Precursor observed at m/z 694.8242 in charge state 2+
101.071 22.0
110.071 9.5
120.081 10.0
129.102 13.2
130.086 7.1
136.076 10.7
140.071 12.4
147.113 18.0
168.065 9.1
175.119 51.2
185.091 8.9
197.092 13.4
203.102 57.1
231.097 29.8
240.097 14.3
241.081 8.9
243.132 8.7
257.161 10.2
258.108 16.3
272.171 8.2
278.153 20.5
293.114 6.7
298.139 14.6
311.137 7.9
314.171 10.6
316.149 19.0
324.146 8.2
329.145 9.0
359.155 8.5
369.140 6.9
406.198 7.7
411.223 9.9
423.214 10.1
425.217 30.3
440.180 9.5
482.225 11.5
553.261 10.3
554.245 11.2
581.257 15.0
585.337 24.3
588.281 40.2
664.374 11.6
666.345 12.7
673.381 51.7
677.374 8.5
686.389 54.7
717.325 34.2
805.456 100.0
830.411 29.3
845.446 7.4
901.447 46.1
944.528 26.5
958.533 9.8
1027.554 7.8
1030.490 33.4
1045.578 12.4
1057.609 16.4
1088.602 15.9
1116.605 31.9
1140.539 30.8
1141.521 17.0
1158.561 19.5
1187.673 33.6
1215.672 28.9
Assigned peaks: 203.102 -> a2; 901.447 -> y7; 588.281 -> y4; 717.325 -> y5; 1030.490 -> y8; 1140.539 -> y9-H2O; 425.217 -> y3; 231.097 -> b2; 830.411 -> y6; 101.071 -> imm. Q; 278.153 -> y2; 147.113 -> y1; 1141.521 -> y9-NH3; 129.102 -> y1-H2O; 136.076 -> imm. Y; 314.171 -> internal-EAL; 553.261 -> internal-LEYF; 120.081 -> imm. F; 440.180 -> internal-EYF; 329.145 -> internal-QEA; 359.155 -> b3; 311.137 -> internal-QEA-H2O; 406.198 -> internal-LEY; 130.086 -> y1-NH3
Sequence: TEQEALEYFMK
Probability correct: 99%
PTMs: none
Formula: C62H93N13O21S
Calculated monoisotopic mass: 1387.6330 Da
Precursor mass error: +0.6 ppm
Share of listed intensity explained: 40%
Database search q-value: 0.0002
Observed mass: 1387.634 Da

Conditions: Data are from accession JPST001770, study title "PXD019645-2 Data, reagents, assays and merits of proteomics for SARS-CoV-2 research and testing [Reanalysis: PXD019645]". Digested with trypsin. For these measurements the instrument was Orbitrap Fusion Lumos.